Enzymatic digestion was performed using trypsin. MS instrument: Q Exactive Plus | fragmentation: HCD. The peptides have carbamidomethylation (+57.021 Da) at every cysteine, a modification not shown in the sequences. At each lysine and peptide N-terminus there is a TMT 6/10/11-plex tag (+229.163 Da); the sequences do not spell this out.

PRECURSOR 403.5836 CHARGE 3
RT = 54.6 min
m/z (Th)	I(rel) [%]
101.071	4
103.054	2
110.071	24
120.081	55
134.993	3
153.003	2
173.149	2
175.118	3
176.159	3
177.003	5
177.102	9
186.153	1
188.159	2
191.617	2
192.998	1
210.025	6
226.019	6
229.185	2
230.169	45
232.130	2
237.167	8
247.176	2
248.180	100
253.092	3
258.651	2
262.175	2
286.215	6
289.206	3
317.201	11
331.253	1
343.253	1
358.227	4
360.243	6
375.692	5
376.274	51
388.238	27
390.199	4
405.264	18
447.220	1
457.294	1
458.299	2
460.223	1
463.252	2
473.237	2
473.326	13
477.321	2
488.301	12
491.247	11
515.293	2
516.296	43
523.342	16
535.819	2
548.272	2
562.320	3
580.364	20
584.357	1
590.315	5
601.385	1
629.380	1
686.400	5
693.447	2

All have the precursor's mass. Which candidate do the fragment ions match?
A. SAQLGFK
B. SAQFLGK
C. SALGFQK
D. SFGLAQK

The answer is SAQLGFK, option A. Matches among the b and y ions: 10 for A, 5 for B, 3 for C and 2 for D.

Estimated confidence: very strong, 99%
Marked peaks:
* 376.274 = y1+
* 523.342 = y2+
* 262.175 = y2++
* 580.364 = y3+
* 693.447 = y4+
* 317.201 = b1+
* 388.238 = b2+
* 516.296 = b3+
* 629.380 = b4+
* 686.400 = b5+
* 289.206 = a1+
* 360.243 = a2+
* 488.301 = a3+
* 601.385 = a4+
* 101.071 = imm(Q)
* 120.081 = imm(F)
* 230.169 = tag ion